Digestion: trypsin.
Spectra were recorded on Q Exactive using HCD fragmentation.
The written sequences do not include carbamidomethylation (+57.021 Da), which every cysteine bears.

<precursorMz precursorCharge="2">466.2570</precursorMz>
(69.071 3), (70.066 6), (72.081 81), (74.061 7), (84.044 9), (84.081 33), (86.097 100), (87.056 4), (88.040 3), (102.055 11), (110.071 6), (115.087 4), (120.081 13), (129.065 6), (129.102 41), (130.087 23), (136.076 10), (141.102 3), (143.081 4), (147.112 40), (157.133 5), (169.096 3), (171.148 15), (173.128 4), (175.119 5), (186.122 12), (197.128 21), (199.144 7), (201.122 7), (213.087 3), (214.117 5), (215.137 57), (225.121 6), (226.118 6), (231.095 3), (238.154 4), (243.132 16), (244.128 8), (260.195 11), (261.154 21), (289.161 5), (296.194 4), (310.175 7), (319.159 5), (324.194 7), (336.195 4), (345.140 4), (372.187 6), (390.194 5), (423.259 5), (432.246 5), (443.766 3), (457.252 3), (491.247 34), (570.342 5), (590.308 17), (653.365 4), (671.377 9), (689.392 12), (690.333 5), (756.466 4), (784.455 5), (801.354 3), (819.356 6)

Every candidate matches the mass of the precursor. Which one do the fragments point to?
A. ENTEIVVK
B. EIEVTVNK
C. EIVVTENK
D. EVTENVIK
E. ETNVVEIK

C = EIVVTENK. Count the b and y ions that match: 2 for A, 4 for B, 7 for C, 2 for D and 4 for E.

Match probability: 0.99
Identified fragments:
ion	m/z
y1	147.112
y2	261.154
y3	390.194
y4	491.247
y5	590.308
y6	689.392
b2	243.132
y1-H2O	129.102
y1-NH3	130.087
y2-NH3	244.128
y3-H2O	372.187
y6-H2O	671.377
y6-H2O^2	336.195
y7-H2O	784.455
b2-H2O	225.121
b3-H2O	324.194
b4-H2O	423.259
a1	102.055
a2	215.137
precursor-H2O^2	457.252
int(VV-CO)	171.148
int(VT-CO)	173.128
int(VV)	199.144
int(VT)	201.122
int(TE-H2O)	213.087
int(TE)	231.095
int(TEN)	345.140
immonium V	72.081
immonium T	74.061
immonium E-H2O	84.044
immonium K-NH3	84.081
immonium L/I	86.097
immonium N	87.056